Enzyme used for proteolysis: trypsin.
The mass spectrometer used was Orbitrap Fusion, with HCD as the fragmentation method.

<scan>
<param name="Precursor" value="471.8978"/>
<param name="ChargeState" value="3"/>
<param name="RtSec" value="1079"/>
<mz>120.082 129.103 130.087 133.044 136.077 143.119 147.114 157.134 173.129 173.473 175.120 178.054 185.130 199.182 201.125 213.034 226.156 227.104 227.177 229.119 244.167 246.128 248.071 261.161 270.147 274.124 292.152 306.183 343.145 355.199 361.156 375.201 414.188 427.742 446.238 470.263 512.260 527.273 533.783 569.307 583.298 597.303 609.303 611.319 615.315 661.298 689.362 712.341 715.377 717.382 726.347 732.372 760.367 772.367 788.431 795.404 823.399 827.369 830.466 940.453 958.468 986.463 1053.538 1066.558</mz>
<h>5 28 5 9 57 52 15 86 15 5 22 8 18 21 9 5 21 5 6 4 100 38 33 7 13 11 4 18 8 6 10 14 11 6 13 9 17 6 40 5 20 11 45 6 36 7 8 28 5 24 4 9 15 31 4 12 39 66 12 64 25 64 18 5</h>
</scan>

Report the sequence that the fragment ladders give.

The precursor has m/z 471.8978 and charge 3+, which gives a neutral mass of 1412.672 Da.

The y series goes from the C-terminus, and its starting value is water plus a proton (19.018):
y1 175.120: +156.102 = R
y3 375.201: +200.081 = maybe A + E; order not shown
y4 512.260: +137.059 = H
y5 583.298: +71.038 = A
y6 712.341: +129.043 = E
y7 827.369: +115.028 = D
y8 940.453: +113.084 = L/I
y9 1053.538: +113.085 = L/I
What remains between the final y ion and the whole peptide (MH+)? 360.14 = an unread stretch

For the b series, read from the N-terminus and start from a proton (1.007):
b2 201.125: +200.118 = maybe L/I + S, or T + V; order not shown
b3 361.156: +160.031 = C(+57.02)

Putting the steps together: <gap 200.118>C(+57.02)LLDEAH<gap 200.081>R. This is not a full sequence. Each L may be isoleucine.

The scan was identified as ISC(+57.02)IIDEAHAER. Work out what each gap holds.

The gap of 200.118 is IS, calculated 200.116.
The gap of 200.081 is AE, calculated 200.080.
Whole peptide: calculated 1412.672 Da, measured 1412.672.

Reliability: secure
Labelled peaks: 175.120 is y1 +R, 375.201 is y3 +AE, 512.260 is y4 +H, 583.298 is y5 +A, 292.152 is y5++, 712.341 is y6 +E, 827.369 is y7 +D, 414.188 is y7++, 940.453 is y8 +I, 1053.538 is y9 +I, 527.273 is y9++, 201.125 is b2 +IS, 361.156 is b3 +C(+57.02), 343.145 is b3-H2O, 173.129 is a2, 133.044 is imm C(cam)